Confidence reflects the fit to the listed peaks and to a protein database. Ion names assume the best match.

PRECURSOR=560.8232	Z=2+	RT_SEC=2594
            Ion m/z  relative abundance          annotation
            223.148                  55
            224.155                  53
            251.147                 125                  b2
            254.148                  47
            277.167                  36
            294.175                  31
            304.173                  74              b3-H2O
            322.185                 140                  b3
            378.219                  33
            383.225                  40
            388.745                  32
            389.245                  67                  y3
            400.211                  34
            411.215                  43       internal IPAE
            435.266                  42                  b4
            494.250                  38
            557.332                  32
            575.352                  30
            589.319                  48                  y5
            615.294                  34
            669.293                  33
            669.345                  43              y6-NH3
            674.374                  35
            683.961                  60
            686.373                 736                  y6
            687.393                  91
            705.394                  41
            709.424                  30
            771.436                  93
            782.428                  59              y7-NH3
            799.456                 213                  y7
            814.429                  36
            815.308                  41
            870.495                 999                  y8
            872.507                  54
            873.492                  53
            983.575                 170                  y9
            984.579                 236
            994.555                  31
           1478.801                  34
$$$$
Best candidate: HLAIPAEITR (99%)
Error: -7.3 ppm | Backbone bonds with an ion: 6 of 9 | Measured neutral mass: 1119.632 Da | Termini: one end was not made by the enzyme | Order not shown by the fragments: A6-E7, I8-R10

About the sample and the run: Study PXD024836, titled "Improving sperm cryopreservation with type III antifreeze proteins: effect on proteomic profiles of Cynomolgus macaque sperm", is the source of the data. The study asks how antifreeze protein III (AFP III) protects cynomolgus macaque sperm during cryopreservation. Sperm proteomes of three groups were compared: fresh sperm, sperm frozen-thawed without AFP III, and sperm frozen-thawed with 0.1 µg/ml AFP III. Experimental condition: organism: Macaca fascicularis; material: sperm. The digestion used trypsin. Instrument used: timsTOF Pro.